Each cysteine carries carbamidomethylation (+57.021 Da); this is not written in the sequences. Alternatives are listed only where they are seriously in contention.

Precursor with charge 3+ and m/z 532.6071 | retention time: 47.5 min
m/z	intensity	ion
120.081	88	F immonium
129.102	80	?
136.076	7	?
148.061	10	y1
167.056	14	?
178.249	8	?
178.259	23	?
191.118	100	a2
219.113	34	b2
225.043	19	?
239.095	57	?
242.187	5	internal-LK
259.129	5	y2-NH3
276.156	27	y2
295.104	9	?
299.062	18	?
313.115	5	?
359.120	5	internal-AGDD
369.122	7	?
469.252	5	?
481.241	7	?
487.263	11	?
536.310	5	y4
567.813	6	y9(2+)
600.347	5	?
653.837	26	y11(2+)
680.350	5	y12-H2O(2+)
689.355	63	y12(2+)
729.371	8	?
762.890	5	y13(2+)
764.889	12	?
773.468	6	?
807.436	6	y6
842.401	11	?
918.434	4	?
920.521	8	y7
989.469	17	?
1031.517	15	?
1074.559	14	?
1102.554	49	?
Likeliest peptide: AFAGDDVIRDFLKE 0.99
Modifications: none
Chemical formula: C72H110N18O23
Theoretical neutral mass: 1594.7991 Da
Intensity explained: 49%
Bonds covered: 9 of 13
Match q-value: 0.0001
Order not fixed by the main ion series: G4-D5, D6-V7, R9-D10, F11-L12

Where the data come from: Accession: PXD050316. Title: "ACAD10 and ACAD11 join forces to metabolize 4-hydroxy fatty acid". This sample is of Homo sapiens origin. The study examines how ACAD10 and ACAD11 metabolize 4-hydroxy fatty acids and how ACAD10 is internally cleaved during maturation. This dataset contains proteomic analysis of HA-tagged ACAD10 pulled down from HepG2 cells, used to map the internal cleavage site of ACAD10 by searching with trypsin or GluC (semi-specific) digestion settings. Cleaved with Glu-C. Instrument used: Orbitrap Fusion Lumos. Fragmentation used: HCD.